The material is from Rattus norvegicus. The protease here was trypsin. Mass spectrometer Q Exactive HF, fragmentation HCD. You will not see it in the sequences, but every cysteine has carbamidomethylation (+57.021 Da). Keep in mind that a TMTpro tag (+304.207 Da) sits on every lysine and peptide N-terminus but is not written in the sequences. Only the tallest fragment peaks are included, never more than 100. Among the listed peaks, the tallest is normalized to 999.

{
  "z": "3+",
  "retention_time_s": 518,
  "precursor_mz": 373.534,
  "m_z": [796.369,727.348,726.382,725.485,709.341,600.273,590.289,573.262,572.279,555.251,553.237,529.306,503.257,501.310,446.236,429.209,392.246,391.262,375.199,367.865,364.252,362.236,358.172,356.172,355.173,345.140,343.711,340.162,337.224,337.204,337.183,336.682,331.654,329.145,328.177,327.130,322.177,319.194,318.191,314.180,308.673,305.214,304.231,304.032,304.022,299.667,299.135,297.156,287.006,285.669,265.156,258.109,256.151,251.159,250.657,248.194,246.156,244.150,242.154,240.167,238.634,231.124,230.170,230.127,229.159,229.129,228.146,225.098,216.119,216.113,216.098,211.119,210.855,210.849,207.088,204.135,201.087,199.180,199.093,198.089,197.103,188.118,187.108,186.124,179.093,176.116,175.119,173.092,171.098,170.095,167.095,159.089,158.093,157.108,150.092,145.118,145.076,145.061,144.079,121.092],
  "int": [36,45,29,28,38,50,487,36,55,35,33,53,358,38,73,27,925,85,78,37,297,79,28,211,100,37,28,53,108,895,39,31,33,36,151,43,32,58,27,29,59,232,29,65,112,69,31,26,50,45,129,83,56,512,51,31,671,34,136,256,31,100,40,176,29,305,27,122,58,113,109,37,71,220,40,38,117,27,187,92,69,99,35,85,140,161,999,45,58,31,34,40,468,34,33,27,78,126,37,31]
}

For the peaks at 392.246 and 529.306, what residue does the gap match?
They sit 137.060 apart, and that matches histidine (H) (residue mass 137.059).

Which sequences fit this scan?
SHSGAEAR - firm

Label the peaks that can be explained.
175.12 = y1; 246.16 = y2; 375.20 = y3; 446.24 = y4; 503.26 = y5; 590.29 = y6; 727.35 = y7; 392.25 = b1; 529.31 = b2; 265.16 = b2^2; 308.67 = b3^2; 337.18 = b4^2; 157.11 = y1-H2O; 158.09 = y1-NH3; 228.15 = y2-H2O; 229.13 = y2-NH3; 358.17 = y3-NH3; 429.21 = y4-NH3; 572.28 = y6-H2O; 573.26 = y6-NH3; 709.34 = y7-H2O; 355.17 = y7-H2O^2; 256.15 = b2-H2O^2; 299.67 = b3-H2O^2; 328.18 = b4-H2O^2; 726.38 = b5-H2O; 364.25 = a1; 501.31 = a2; 145.06 = internal-SG; 173.09 = internal-AE-CO; 197.10 = internal-HS-CO; 198.09 = internal-SGA-H2O; 201.09 = internal-AE; 207.09 = internal-HS-H2O; 216.10 = internal-SGA; 225.10 = internal-HS; 258.11 = internal-GAE; 329.15 = internal-GAEA; 345.14 = internal-SGAE; 305.21 = intact tag

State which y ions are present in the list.
y1, y2, y3, y4, y5, y6 and y7.

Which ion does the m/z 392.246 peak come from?
Assignment for m/z 392.246: b1, i.e. the first residue (S), charge 1+.

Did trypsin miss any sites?
Zero missed sites.

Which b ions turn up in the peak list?
b1, b2, b3 and b4.